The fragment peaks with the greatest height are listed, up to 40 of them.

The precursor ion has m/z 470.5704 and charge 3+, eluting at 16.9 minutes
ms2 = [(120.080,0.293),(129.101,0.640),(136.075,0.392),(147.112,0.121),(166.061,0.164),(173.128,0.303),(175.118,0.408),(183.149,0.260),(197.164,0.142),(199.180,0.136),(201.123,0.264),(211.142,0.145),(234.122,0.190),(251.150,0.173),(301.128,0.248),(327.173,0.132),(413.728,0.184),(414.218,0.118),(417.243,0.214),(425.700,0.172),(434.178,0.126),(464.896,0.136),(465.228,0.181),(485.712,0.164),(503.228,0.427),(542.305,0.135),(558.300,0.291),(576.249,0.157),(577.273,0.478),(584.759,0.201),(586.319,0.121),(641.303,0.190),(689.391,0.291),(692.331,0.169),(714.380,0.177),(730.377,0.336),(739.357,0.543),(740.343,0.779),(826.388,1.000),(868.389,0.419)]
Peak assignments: y(1)+ 175.118 | y(3)+ 417.243 | y(4)+ 577.273 | y(5)+ 740.343 | y(6)+ 868.389 | y(7)++ 503.228 | y(8)++ 584.759 | y(9)++ 641.303 | b(4)+ 542.305 | y(6)-H2O++ 425.700 | y(8)-NH3++ 576.249 | b(5)-NH3++ 327.173 | prec-NH3+++ 464.896 | immonium Y 136.075 | prec-NH3+++ isotope 465.228
Top hit: KIYHQYC[Carbamidomethyl]LER
Reliability: confident
Modified residues: carbamidomethylation on C7
Calculated monoisotopic mass: 1408.6922 Da
Stretches of unproven order: L8-E9

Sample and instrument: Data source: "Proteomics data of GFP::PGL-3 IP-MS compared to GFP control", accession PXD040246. Taxonomy: Caenorhabditis elegans. Sample conditions: material: embryos; treatment: heat stress (26 °C); extract: GFP-Trap immunoprecipitation. The peptides come from proteins digested with trypsin. Acquisition details: instrument Orbitrap Exploris 480, fragmentation HCD.